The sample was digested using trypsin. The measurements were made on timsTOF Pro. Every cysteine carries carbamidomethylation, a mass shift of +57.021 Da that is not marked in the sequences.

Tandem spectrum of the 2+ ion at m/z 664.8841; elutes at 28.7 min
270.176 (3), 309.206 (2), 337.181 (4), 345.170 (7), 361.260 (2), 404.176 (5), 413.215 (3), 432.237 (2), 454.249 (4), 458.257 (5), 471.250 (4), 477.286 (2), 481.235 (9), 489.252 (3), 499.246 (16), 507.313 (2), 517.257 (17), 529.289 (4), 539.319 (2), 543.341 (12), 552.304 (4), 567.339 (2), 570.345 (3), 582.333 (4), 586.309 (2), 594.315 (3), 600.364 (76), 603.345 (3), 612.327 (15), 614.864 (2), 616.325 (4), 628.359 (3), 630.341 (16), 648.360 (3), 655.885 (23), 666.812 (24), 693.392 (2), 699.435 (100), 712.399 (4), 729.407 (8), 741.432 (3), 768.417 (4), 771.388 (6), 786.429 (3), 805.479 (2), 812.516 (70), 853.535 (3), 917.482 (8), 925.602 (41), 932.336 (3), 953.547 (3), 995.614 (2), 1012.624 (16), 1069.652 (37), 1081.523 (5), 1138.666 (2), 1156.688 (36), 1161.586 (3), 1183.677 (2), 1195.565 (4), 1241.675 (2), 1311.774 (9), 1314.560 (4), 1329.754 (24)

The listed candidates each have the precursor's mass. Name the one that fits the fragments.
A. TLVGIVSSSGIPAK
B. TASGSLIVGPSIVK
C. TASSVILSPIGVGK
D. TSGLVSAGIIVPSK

Answer: B
Count the b and y ions that match: 0 for A, 13 for B, 2 for C and 4 for D.

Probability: 0.99
Fragment ions: 699.435 [y7], 600.364 [y6], 812.516 [y8], 925.602 [y9], 1069.652 [y11], 1156.688 [y12], 655.885 [precursor-H2O^2], 517.257 [b6], 630.341 [b7], 499.246 [b6-H2O], 1012.624 [y10], 612.327 [b7-H2O], 543.341 [y5], 729.407 [b8], 404.176 [b5], 768.417 [b9-H2O], 786.429 [b9], 995.614 [y10-NH3], 1138.666 [y12-H2O]